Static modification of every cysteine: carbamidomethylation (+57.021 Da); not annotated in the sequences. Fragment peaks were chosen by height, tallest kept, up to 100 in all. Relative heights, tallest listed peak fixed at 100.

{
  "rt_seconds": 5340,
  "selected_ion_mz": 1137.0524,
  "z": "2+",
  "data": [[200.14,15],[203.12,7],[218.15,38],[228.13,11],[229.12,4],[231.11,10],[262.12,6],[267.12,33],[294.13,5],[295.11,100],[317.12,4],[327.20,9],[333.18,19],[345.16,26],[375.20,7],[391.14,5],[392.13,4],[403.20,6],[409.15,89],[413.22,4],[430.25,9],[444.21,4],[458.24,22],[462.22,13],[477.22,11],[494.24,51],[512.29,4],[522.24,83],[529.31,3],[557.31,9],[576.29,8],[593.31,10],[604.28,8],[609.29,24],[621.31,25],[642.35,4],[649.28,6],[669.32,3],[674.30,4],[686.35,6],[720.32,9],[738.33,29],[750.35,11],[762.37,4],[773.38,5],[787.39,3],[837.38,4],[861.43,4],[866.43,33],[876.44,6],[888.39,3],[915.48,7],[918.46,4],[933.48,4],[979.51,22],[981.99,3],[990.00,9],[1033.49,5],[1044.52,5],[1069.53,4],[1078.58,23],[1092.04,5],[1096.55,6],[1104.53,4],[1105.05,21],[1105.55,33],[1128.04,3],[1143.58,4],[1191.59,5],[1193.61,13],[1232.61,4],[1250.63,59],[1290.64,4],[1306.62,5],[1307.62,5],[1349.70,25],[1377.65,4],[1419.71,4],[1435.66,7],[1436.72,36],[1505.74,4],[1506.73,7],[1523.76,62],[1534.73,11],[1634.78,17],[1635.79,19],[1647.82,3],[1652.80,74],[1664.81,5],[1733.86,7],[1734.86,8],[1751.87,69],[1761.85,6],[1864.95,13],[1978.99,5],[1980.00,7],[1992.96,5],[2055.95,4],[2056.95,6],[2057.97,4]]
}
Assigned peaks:
m/z 200.14: y2-H2O+
m/z 218.15: y2+
m/z 228.13: NI internal
m/z 229.12: VE internal
m/z 231.11: b2-CH4SO+
m/z 262.12: FN internal
m/z 267.12: a2+
m/z 295.11: b2+
m/z 327.20: NIV internal
m/z 333.18: y3+
m/z 345.16: b3-CH4SO+
m/z 375.20: FNI internal
m/z 391.14: b3-H2O+
m/z 392.13: b3-NH3+
m/z 409.15: b3+
m/z 444.21: y4-H2O+
m/z 458.24: b4-CH4SO+
m/z 462.22: y4+
m/z 494.24: a4+
m/z 522.24: b4+
m/z 557.31: b5-CH4SO+
m/z 593.31: a5+
m/z 604.28: b5-NH3+
m/z 609.29: y5+
m/z 621.31: b5+
m/z 686.35: b6-CH4SO+
m/z 720.32: y6-H2O+
m/z 738.33: y6+
m/z 750.35: b6+
m/z 773.38: b7-CH4SO+
m/z 837.38: b7+
m/z 866.43: y7+
m/z 876.44: y16++
m/z 979.51: y8+
m/z 990.00: y18++
m/z 1078.58: y9+
m/z 1105.05: prec-CH4SO++
m/z 1105.55: prec-CH4SO++ iso1
m/z 1128.04: prec-H2O++
m/z 1193.61: y10+
m/z 1232.61: y11-H2O+
m/z 1250.63: y11+
m/z 1349.70: y12+
m/z 1419.71: y13-NH3+
m/z 1436.72: y13+
m/z 1505.74: y14-H2O+
m/z 1506.73: y14-NH3+
m/z 1523.76: y14+
m/z 1634.78: y15-H2O+
m/z 1635.79: y15-H2O+ iso1
m/z 1652.80: y15+
m/z 1664.81: b15+
m/z 1733.86: y16-H2O+
m/z 1734.86: y16-H2O+ iso1
m/z 1751.87: y16+
m/z 1864.95: y17+
m/z 1978.99: y18+
m/z 1980.00: y18+ iso1
m/z 2055.95: b18+
m/z 2056.95: b18+ iso1
Hits:
- M(+15.99)FNIVESSVGDVLKEFEDAK (confident)
Chemical formula: C100H157N23O35S
Error: -1.3 ppm
Explained intensity: 86%
Bonds covered: 17 of 19
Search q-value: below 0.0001
Protein: Type A flavoprotein, putative (EHI_096710, B1N2F9)
Position in protein: 294-313
Protein's organism: Entamoeba histolytica
Neutral mass: 2272.090 Da
Order not shown by the fragments: M1-F2, A19-K20

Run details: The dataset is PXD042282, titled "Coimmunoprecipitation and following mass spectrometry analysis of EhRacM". organism=Entamoeba histolytica HM-1:IMSS. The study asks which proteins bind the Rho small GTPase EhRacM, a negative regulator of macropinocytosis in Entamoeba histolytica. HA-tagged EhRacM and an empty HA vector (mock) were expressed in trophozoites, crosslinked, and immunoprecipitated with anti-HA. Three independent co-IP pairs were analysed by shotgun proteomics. Sample details: strain: HM-1:IMSS; material: trophozoites; genotype: HA-EhRacM overexpression; treatment: DSP crosslinking; medium: BIS medium; extract: anti-HA co-immunoprecipitation eluate. Proteolytic enzyme: trypsin. Instrument | Orbitrap Fusion Lumos.